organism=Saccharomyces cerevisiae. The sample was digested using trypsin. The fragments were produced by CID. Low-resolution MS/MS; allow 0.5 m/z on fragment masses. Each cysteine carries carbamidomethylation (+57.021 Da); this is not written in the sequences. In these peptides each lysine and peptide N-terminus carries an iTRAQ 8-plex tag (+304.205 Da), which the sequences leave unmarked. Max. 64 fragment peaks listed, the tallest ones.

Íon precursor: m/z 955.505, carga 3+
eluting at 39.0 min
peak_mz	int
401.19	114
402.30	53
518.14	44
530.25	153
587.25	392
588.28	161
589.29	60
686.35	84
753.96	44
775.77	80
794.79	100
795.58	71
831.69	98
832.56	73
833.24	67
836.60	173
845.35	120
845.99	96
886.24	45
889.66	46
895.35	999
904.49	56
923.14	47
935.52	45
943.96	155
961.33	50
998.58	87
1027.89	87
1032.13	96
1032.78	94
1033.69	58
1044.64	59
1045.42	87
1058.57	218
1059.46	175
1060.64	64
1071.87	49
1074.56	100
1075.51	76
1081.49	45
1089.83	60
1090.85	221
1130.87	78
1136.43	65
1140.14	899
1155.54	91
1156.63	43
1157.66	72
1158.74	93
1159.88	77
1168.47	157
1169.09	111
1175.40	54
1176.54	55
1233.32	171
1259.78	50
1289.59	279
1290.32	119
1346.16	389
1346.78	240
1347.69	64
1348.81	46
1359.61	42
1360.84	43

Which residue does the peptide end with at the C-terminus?
R = arginine.

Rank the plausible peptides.
AAAAQDEITGDGTTTVVCLVGELLR
Confidence: 99%

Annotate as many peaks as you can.
m/z 401.19: y3
m/z 530.25: y4
m/z 587.25: y5
m/z 686.35: y6
m/z 1058.57: y9
m/z 1157.66: y10
m/z 1359.61: y12
m/z 518.14: b3
m/z 961.33: b7
m/z 1074.56: b8
m/z 1168.47: b21(2+)
m/z 1289.59: b23(2+)
m/z 1346.16: b24(2+)
m/z 836.60: y16-H2O(2+)
m/z 794.79: b14-H2O(2+)
m/z 845.35: y16(2+) or b15-H2O(2+)
m/z 588.28: y5 M+1
m/z 1059.46: y9 M+1
m/z 1075.51: b8 M+1